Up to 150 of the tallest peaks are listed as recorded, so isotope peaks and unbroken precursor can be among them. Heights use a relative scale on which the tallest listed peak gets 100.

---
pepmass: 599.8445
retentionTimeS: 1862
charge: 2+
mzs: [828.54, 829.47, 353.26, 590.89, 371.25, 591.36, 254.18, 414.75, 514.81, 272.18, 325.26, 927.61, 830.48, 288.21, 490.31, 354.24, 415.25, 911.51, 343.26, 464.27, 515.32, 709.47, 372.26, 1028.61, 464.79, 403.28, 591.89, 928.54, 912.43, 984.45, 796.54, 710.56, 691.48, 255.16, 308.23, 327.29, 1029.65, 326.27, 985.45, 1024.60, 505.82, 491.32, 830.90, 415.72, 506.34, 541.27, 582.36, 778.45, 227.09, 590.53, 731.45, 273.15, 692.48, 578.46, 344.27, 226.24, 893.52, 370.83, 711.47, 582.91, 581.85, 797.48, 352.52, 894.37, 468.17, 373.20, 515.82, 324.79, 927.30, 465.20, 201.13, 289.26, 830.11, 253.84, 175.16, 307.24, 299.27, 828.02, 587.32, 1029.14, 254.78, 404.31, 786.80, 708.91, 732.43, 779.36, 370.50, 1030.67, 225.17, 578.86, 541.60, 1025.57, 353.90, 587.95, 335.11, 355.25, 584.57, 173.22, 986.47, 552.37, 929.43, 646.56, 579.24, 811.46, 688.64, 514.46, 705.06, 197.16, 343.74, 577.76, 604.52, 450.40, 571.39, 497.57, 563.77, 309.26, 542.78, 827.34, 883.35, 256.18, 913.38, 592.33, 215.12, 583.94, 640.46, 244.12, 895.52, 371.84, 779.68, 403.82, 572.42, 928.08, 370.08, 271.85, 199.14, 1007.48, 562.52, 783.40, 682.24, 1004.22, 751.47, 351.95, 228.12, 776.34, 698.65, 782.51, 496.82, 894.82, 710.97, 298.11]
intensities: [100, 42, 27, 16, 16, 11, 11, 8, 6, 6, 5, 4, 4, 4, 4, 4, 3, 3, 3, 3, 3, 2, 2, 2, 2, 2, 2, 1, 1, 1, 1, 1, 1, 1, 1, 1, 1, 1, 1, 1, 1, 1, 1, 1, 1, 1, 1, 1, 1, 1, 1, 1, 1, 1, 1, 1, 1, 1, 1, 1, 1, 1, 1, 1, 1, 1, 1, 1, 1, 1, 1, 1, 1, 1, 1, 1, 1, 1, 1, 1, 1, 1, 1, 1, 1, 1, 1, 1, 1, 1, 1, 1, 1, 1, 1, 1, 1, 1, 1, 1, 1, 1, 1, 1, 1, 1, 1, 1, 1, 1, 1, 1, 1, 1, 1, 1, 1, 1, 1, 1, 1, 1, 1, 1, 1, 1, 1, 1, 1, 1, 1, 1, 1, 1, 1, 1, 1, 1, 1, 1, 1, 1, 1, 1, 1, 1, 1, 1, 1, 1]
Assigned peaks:
m/z 288.21: y2 +LR
m/z 490.31: y4 +SD
m/z 828.54: y7 +PQI
m/z 414.75: y7^2+
m/z 927.61: y8 +V
m/z 464.27: y8^2+
m/z 1028.61: y9 +T
m/z 514.81: y9^2+
m/z 272.18: b3 +GLT
m/z 371.25: b4 +V
m/z 709.47: b7 +PQI
m/z 911.51: b9 +SD
m/z 254.18: b3-H2O
m/z 353.26: b4-H2O
m/z 343.26: a4
m/z 590.89: p-H2O^2+
m/z 491.32: y4 isotope
m/z 710.56: b7 isotope
m/z 829.47: y7 isotope
m/z 912.43: b9 isotope
Match: GLTVPQISDLR
Match probability: 0.99
PTMs: none | Molecular formula: C52H91N15O17 | Theoretical neutral mass: 1197.6717 Da | Precursor mass error: +2.3 ppm | From protein: Large ribosomal subunit protein uL10 (rplJ, B7GNG9) | Species: Bifidobacterium longum | Measured neutral mass: 1197.674 Da | Residues the ladder does not order: G1-L2, P5-I7, S8-D9, L10-R11

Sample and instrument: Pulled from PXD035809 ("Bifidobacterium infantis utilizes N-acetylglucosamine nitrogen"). The study covers Bifidobacterium longum subsp. infantis and Bifidobacterium longum subsp. infantis ATCC 15697 = JCM 1222 = DSM 20088. Sample conditions: strain: ATCC 15697 (UMA 272); material: cells; medium: modified MRS with L-cysteine 0.03% only; time: mid-exponential phase. The proteins underwent trypsin digestion. The mass spectrometer was Orbitrap Fusion. Expect fragment mass errors of up to 0.5 m/z.